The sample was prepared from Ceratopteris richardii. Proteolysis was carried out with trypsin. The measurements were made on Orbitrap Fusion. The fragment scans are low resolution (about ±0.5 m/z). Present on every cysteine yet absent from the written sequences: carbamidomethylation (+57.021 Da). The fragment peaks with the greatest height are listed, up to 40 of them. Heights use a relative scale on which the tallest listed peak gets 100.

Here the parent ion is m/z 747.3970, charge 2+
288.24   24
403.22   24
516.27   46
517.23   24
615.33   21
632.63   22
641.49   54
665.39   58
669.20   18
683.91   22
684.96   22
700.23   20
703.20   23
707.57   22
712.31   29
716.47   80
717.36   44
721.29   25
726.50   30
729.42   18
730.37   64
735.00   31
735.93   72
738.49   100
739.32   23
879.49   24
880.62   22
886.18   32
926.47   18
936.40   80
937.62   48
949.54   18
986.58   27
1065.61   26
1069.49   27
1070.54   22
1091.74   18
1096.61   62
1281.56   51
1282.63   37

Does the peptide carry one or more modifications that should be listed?
No modifications to list.

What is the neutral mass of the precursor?
1492.779 Da, where the mass equals 2 times (m/z − 1.00728).

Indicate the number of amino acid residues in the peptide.
Peptide length = 13 residues.

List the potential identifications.
LVSEEGYTVLDIR
Match confidence: very high

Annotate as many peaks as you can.
y2: 288.24
y3: 403.22
y4: 516.27
y5 or b6: 615.33
y11++: 641.49
y6: 716.47
y6 isotope: 717.36
prec-H2O++: 738.49
y7: 879.49
y8: 936.40
y9: 1065.61
y11: 1281.56
y11 isotope: 1282.63